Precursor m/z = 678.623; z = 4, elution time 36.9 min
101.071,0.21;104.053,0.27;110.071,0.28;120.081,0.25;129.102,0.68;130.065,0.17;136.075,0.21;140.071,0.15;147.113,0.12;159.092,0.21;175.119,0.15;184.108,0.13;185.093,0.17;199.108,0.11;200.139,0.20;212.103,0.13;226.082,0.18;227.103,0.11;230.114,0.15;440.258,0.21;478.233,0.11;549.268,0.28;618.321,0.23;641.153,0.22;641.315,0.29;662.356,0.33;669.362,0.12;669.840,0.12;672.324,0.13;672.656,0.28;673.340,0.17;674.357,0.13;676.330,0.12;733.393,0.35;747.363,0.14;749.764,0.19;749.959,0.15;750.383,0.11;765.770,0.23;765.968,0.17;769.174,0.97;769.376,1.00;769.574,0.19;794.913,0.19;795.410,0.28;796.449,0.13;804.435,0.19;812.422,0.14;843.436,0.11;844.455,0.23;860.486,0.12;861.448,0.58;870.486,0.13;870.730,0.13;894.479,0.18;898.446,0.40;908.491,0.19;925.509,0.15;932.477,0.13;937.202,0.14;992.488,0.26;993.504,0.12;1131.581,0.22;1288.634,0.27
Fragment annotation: 101.071 -> a1; 104.053 -> immonium M; 129.102 -> y1-H2O; 147.113 -> y1; 230.114 -> a2; 478.233 -> y4; 549.268 -> y5; 662.356 -> y6; 674.357 -> parent-NH3 4+; 733.393 -> y7; 750.383 -> y15-H2O 2+; 794.913 -> y16 2+; 795.410 -> b8-NH3; 796.449 -> b16 2+; 804.435 -> y8; 812.422 -> b8; 843.436 -> y9-H2O; 844.455 -> y17 2+; 860.486 -> b17 2+; 861.448 -> y9; 908.491 -> b9-NH3; 925.509 -> b9; 992.488 -> y10; 1288.634 -> y13
Candidate: QEALKNAGIVVAKTPAQMGAALAEAMK (confidence 0.99)
Monoisotopic mass: 2710.4510 Da; Cleavages seen: 14 of 26; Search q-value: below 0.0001; Source protein: Succinate--CoA ligase [ADP-forming] subunit alpha (sucD, B2UMH4); Taxon: Akkermansia muciniphila

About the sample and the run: The sample was sourced from Akkermansia muciniphila ATCC BAA-835. Conditions of this sample: strain: MucT (ATCC BAA-835); material: cells; medium: basal medium; treatment: vehicle control; time: 21 h. The protein sample was treated with trypsin for digestion. Instrument: Orbitrap Exploris 480; fragmentation: HCD.